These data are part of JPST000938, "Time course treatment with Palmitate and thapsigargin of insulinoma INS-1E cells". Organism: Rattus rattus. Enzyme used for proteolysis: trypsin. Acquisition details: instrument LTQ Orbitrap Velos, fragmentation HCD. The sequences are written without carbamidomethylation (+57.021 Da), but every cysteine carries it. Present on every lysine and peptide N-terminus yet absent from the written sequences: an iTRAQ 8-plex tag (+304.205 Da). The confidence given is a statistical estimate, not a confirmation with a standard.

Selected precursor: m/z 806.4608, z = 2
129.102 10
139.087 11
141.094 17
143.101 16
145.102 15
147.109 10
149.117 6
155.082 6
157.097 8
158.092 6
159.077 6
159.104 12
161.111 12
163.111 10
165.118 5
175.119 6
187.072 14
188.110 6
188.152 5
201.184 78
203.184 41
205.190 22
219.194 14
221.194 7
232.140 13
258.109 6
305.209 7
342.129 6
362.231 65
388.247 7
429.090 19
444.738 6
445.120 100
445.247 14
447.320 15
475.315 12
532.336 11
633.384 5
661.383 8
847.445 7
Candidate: GLGEADVGTGK 99%
Formula: C55[13C]14H118N18[15N]2O23; Precursor mass error: -1.2 ppm; Intensity explained: 20%; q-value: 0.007
What each peak is: {"305.209": "whole tag", "362.231": "b1", "447.320": "a2", "475.315": "b2", "532.336": "b3", "633.384": "a4", "661.383": "b4", "847.445": "b6"}